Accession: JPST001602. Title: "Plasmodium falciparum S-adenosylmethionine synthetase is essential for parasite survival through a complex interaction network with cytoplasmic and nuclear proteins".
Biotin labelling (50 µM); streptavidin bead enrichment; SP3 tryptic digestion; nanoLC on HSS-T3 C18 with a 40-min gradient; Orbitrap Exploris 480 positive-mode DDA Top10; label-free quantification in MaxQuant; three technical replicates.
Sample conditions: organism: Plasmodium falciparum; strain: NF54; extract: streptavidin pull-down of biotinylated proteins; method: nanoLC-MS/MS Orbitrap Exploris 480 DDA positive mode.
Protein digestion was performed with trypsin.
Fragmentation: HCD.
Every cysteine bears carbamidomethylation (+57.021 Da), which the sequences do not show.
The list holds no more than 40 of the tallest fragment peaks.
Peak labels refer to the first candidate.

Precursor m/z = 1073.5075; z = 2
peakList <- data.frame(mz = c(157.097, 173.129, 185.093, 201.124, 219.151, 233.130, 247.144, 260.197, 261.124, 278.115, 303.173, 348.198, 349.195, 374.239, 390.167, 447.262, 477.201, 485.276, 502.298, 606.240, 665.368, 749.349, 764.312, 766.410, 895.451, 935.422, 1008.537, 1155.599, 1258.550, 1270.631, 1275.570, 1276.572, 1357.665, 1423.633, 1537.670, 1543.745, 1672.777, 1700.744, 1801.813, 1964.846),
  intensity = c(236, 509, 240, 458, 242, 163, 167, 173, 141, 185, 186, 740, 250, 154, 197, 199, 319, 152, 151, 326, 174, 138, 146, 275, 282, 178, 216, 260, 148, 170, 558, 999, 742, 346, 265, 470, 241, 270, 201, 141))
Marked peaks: 260.197 y2, 749.349 y6, 935.422 y7, 1275.570 y10, 201.124 b2, 348.198 b3, 447.262 b4, 1258.550 y10-NH3, 173.129 a2
First choice: SIFVYNFPNEWMENDIK (90%)
Chemical formula: C100H140N22O29S; Precursor mass error: +5.9 ppm; Share of listed intensity explained: 27%; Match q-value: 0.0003; Specificity: one end was not made by the enzyme; Residues the ladder does not order: S1-I2, Y5-F7, P8-E10, M12-D15, I16-K17